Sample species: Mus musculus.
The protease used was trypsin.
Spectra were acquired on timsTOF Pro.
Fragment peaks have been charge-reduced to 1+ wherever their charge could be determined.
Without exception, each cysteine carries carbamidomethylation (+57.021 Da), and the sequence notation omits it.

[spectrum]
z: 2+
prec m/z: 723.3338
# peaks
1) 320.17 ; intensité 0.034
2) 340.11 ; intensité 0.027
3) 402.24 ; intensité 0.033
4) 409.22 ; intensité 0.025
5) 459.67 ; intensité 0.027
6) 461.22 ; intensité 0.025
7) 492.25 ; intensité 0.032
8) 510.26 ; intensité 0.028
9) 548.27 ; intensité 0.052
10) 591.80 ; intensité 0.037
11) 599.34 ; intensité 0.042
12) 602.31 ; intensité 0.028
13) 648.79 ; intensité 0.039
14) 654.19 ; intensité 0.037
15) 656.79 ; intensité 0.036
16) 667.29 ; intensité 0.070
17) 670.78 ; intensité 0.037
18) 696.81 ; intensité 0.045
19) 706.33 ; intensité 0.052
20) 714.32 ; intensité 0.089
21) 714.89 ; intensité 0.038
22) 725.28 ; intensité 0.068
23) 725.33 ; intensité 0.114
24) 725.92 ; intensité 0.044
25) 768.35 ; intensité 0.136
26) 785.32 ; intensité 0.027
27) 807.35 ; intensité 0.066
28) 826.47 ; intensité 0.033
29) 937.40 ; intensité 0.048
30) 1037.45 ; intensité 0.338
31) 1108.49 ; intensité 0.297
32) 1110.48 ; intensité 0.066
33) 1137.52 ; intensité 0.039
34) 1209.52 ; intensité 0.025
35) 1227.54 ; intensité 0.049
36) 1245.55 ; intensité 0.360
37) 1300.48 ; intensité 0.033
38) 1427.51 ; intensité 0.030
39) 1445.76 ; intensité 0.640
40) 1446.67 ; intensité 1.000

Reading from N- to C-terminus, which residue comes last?
R, arginine.

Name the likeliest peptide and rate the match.
- ISHATEELETCR (almost certain, 99%)

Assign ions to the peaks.
1245.55 = y10, 1037.45 = y8, 1108.49 = y9, 768.35 = b7, 714.32 = parent-H2O++, 807.35 = y6, 1227.54 = y10-H2O, 320.17 = b3-H2O, 492.25 = b5-H2O, 510.26 = b5, 409.22 = b4